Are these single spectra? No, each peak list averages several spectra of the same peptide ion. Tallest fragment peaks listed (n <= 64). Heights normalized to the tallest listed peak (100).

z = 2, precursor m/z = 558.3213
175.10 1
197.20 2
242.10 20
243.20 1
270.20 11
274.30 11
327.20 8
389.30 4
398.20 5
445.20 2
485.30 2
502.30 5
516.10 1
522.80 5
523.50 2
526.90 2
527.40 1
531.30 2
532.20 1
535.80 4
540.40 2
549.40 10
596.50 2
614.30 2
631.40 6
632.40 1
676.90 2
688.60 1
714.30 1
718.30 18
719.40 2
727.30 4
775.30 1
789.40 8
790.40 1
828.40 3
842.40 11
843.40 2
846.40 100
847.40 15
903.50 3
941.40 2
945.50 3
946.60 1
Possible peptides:
#1 RIIAC(+57.02)LDVR: 95%
Modified residues: carbamidomethylation on C5; Molecular formula: C47H86N16O13S; Theoretical neutral mass: 1114.6281 Da; Share of listed intensity explained: 68%; Cleavages seen: 5 of 8; Protein match: Imidazole glycerol phosphate synthase hisHF (his4, O94303); Position in protein: 231-239
Marked peaks: {"846.40": "y7", "242.10": "a2", "847.40": "y7 isotope", "842.40": "b7", "270.20": "b2", "274.30": "y2", "549.40": "precursor-H2O++", "502.30": "y4", "389.30": "y3", "727.30": "b6", "828.40": "y7-H2O", "614.30": "b5", "843.40": "b7 isotope", "175.10": "y1"}

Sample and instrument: This one is from Schizosaccharomyces pombe. Peptide fragmentation: CID. Fragment masses are of low resolution, good to about 0.5 m/z.